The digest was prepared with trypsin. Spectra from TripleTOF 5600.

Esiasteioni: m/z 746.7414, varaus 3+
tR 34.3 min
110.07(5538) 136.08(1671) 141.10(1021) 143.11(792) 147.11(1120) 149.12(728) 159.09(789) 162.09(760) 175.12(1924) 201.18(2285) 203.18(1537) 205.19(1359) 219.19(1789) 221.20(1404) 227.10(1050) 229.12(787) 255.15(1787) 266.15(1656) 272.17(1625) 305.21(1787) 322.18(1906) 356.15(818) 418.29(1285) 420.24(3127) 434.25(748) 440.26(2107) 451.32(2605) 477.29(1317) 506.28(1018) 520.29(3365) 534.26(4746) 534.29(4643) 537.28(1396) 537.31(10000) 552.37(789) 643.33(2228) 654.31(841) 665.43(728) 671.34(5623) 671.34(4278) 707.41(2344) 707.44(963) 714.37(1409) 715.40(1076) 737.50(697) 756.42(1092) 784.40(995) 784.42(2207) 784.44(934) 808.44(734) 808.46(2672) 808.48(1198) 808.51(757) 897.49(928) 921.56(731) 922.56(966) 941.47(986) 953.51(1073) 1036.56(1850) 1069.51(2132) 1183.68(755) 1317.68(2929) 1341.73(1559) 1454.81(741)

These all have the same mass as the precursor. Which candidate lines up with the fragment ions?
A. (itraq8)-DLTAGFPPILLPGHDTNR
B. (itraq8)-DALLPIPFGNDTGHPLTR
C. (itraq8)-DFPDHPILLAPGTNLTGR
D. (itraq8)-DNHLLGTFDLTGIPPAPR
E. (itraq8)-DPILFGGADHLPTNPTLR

D, which is (itraq8)-DNHLLGTFDLTGIPPAPR.

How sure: 99%
Interpreted peaks:
  175.12 y1
  272.17 y2
  440.26 y4
  537.31 y5
  707.41 y7
  808.46 y8
  921.56 y9
  1036.56 y10
  1341.73 y13
  1454.81 y14
  784.44 y15^2
  420.24 b1
  534.29 b2
  671.34 b3
  784.42 b4
  897.49 b5
  1317.68 b9
  255.15 y2-17
  520.29 y5-17
  654.31 b3-17
  506.28 a2
  643.33 a3
  756.42 a4
  266.15 int. PPA
  110.07 imm(H)